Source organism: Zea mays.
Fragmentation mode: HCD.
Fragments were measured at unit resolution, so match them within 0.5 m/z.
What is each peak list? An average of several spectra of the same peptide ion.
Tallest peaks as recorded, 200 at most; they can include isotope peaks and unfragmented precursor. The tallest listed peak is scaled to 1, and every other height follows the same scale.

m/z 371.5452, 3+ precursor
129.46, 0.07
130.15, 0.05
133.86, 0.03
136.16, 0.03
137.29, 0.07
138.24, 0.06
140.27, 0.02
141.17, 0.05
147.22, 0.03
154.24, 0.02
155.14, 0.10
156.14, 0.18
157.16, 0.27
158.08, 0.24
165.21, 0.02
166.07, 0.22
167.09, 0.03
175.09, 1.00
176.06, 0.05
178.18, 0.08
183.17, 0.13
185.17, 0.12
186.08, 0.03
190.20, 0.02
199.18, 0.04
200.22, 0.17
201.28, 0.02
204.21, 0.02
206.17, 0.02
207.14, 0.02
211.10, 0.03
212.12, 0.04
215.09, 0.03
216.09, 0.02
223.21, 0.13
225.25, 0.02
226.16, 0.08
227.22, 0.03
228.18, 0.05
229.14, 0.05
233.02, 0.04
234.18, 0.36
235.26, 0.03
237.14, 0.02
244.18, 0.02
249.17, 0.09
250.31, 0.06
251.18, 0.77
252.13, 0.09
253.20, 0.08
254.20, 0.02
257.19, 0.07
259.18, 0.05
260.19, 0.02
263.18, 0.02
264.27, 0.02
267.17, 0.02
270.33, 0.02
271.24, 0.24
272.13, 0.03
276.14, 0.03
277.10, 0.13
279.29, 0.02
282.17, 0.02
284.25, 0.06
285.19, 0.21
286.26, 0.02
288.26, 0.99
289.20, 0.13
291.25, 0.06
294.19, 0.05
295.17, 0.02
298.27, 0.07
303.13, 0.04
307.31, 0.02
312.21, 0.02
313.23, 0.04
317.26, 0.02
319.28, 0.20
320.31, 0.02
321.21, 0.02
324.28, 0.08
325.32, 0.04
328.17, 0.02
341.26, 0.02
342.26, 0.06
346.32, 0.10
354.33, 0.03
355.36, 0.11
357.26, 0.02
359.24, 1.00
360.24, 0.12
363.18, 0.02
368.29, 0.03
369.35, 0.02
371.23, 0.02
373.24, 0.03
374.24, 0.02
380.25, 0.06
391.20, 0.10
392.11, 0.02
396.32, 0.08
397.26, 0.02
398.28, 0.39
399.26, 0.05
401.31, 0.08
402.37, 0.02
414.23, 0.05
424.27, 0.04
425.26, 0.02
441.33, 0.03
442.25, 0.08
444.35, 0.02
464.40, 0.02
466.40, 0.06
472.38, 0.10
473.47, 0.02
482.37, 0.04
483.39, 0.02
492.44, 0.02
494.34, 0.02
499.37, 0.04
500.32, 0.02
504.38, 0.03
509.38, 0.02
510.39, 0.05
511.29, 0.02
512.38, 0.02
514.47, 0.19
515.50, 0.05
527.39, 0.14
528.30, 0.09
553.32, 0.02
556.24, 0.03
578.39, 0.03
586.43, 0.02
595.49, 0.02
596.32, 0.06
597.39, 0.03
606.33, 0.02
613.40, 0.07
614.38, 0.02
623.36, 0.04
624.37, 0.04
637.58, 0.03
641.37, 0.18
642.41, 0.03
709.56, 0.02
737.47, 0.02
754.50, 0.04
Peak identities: y(1) +R (175.09), y(2) +L (288.26), y(3) +A (359.24), y(4) +L (472.38), b(2) +LH (251.18), b(3) +F (398.28), b(4) +E (527.39), b(5) +N (641.37), b(6) +L (754.50), y(1)-H2O (157.16), y(2)-NH3 (271.24), a(2) (223.21), y(3) isotope (360.24), b(3) isotope (399.26), y(4) isotope (473.47), b(5) isotope (642.41)
Call: LHFENLALR
Probability: 99%
Calculated monoisotopic mass: 1111.6138 Da
Share of listed intensity explained: 44%